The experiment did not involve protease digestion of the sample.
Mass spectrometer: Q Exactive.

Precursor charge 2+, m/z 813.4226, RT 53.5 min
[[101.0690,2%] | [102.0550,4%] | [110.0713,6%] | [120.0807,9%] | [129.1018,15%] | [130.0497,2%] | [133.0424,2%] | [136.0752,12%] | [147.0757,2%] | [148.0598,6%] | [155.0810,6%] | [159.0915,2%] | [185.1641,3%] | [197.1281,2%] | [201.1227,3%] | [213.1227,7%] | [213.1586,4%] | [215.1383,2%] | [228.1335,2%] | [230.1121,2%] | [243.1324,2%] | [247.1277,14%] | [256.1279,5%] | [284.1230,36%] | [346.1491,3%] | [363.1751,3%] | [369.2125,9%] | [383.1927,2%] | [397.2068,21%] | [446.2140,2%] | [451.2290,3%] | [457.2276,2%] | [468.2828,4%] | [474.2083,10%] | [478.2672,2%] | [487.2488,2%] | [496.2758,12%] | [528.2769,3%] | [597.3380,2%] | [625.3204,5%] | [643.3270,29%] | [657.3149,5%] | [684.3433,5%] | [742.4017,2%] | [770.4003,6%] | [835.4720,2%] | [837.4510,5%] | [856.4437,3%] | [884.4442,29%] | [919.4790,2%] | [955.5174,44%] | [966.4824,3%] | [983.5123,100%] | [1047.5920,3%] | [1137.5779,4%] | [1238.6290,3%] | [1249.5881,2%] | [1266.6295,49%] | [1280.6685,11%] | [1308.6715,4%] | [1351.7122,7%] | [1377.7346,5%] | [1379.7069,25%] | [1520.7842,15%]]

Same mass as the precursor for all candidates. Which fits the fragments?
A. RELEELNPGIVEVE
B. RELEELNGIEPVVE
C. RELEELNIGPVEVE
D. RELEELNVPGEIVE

Option: D; peptide: RELEELNVPGEIVE. Number of matched b and y ions: 9 for A, 10 for B, 9 for C and 13 for D.

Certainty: very high
Fragment assignments: 102.0550 [immonium E], 130.0497 [y1-H2O], 148.0598 [y1], 155.0810 [internal PG], 185.1641 [internal IV-CO], 197.1281 [internal VP], 213.1586 [internal IV], 215.1383 [internal EL-CO], 228.1335 [internal LN], 243.1324 [internal EL], 247.1277 [y2], 284.1230 [internal PGE], 383.1927 [internal VPGE], 397.2068 [internal PGEI], 496.2758 [internal PGEIV], 528.2769 [b4], 625.3204 [y6-H2O], 643.3270 [y6], 657.3149 [b5], 742.4017 [y7], 770.4003 [b6], 856.4437 [y8], 884.4442 [b7], 955.5174 [a8], 966.4824 [b8-NH3], 983.5123 [b8], 1137.5779 [b10], 1238.6290 [a11], 1249.5881 [b11-NH3], 1266.6295 [b11], 1351.7122 [a12], 1379.7069 [b12]